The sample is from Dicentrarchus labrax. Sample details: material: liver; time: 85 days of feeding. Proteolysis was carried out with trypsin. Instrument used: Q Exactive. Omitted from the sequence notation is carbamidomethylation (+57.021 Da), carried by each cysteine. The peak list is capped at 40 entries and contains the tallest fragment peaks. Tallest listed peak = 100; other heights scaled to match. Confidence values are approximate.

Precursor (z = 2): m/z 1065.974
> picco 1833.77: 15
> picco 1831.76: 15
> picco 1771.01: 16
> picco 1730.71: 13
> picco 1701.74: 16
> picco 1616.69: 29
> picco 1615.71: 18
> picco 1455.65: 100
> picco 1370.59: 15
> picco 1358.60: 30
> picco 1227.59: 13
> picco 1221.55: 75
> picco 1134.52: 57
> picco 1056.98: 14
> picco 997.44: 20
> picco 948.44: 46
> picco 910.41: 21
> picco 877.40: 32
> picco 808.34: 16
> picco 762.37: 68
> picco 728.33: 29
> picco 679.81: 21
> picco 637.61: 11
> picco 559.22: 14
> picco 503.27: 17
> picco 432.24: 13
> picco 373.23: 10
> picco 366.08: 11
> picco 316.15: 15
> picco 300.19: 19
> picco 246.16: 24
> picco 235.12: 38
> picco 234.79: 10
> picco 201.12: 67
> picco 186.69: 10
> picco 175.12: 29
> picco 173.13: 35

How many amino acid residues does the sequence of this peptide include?
It has 18 residues.

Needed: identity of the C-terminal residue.
That is arginine (R).

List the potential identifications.
SLVTDCPHSWADCVAWAR, 0.99

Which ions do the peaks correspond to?
* 173.13 = a2
* 175.12 = y1
* 201.12 = b2
* 235.12 = PH internal
* 246.16 = y2
* 300.19 = b3
* 316.15 = VTD internal
* 432.24 = y3
* 503.27 = y4
* 679.81 = y11^2
* 728.33 = y12^2
* 762.37 = y6
* 808.34 = y13^2
* 877.40 = y7
* 910.41 = b8
* 948.44 = y8
* 997.44 = b9
* 1056.98 = p-H2O^2
* 1134.52 = y9
* 1221.55 = y10
* 1358.60 = y11
* 1455.65 = y12
* 1615.71 = y13
* 1730.71 = y14
* 1831.76 = y15